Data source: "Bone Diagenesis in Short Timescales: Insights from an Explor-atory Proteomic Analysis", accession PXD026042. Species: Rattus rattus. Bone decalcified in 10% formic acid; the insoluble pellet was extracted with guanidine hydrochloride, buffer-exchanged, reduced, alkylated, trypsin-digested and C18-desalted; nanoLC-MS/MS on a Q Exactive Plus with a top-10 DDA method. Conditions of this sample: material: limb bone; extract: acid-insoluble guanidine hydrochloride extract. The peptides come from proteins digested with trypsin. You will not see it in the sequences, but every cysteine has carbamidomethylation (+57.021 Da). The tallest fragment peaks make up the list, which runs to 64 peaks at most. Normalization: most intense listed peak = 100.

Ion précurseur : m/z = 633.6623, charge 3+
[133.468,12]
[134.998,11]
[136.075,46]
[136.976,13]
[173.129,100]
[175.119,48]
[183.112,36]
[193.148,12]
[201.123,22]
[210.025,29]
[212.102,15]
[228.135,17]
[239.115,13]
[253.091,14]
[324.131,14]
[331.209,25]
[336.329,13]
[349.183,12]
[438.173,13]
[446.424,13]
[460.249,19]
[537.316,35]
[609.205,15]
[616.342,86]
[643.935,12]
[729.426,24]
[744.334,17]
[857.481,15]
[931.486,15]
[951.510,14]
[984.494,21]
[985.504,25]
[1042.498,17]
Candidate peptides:
1) SLYNEHGIQQLGVEVGR	secure
Error: +0.2 ppm
Matched intensity: 61%
Bond coverage: 8 of 16
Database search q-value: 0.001
Measured neutral mass: 1897.965 Da
Identified fragments:
175.119  y1
331.209  y3
460.249  y4
616.342  y6
729.426  y7
857.481  y8
201.123  b2
744.334  b6
1042.498  b9
183.112  b2-H2O
173.129  a2
324.131  EHG internal
438.173  NEHG internal
136.075  immonium Y